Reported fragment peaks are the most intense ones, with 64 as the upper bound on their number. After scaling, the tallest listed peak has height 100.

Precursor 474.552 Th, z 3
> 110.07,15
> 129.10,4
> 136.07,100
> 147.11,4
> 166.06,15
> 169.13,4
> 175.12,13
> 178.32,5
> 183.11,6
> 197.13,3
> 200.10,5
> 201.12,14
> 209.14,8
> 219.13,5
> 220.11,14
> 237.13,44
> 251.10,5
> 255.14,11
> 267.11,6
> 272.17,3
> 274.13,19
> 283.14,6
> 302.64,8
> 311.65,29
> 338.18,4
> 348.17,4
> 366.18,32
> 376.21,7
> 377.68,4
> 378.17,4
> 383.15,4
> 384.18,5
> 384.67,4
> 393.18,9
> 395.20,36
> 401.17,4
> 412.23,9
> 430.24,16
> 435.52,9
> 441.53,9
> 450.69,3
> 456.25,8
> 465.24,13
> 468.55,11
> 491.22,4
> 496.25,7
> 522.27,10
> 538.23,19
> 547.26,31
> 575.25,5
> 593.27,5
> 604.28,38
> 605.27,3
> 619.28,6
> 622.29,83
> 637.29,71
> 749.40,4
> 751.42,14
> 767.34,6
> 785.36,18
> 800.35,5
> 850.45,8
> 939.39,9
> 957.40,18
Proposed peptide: VHEVGDYGS[Dehydrated]TGYR
Certainty: highly likely
Lower-ranked matches: none close
Chemical formula: C62H88N18O21; Share of listed intensity explained: 76%; Measured neutral mass: 1420.634 Da
Labelled peaks:
> 110.07,15 [immonium H]
> 129.10,4 [unknown]
> 136.07,100 [immonium Y]
> 147.11,4 [unknown]
> 166.06,15 [unknown]
> 169.13,4 [unknown]
> 175.12,13 [y1]
> 178.32,5 [unknown]
> 183.11,6 [unknown]
> 197.13,3 [unknown]
> 200.10,5 [unknown]
> 201.12,14 [unknown]
> 209.14,8 [a2]
> 219.13,5 [unknown]
> 220.11,14 [unknown]
> 237.13,44 [b2]
> 251.10,5 [unknown]
> 255.14,11 [unknown]
> 267.11,6 [int. HE]
> 272.17,3 [unknown]
> 274.13,19 [y5-H2O++]
> 283.14,6 [y5++]
> 302.64,8 [y6-H2O++]
> 311.65,29 [y6++]
> 338.18,4 [y2]
> 348.17,4 [b3-H2O]
> 366.18,32 [b3]
> 376.21,7 [unknown]
> 377.68,4 [unknown]
> 378.17,4 [y3-NH3]
> 383.15,4 [unknown]
> 384.18,5 [y7-H2O++]
> 384.67,4 [y7-NH3++]
> 393.18,9 [y7++]
> 395.20,36 [y3]
> 401.17,4 [int. EVGD]
> 412.23,9 [unknown]
> 430.24,16 [unknown]
> 435.52,9 [unknown]
> 441.53,9 [y12+++]
> 450.69,3 [y8++]
> 456.25,8 [unknown]
> 465.24,13 [b4]
> 468.55,11 [parent-H2O+++]
> 491.22,4 [unknown]
> 496.25,7 [y4]
> 522.27,10 [b5]
> 538.23,19 [unknown]
> 547.26,31 [y5-H2O]
> 575.25,5 [unknown]
> 593.27,5 [unknown]
> 604.28,38 [y6-H2O]
> 605.27,3 [y6-NH3]
> 619.28,6 [b6-H2O]
> 622.29,83 [y6]
> 637.29,71 [b6]
> 749.40,4 [unknown]
> 751.42,14 [unknown]
> 767.34,6 [y7-H2O]
> 785.36,18 [y7]
> 800.35,5 [b7]
> 850.45,8 [unknown]
> 939.39,9 [y9-H2O]
> 957.40,18 [y9]

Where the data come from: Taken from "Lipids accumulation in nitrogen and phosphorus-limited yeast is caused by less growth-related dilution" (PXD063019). Species listed for the study: Yarrowia lipolytica and Rhodotorula toruloides. Sample conditions: strain: IFO0880; material: cells; method: label-free data-dependent acquisition, Orbitrap Fusion Lumos. Digestion protease: trypsin. Precursor fragmentation: HCD.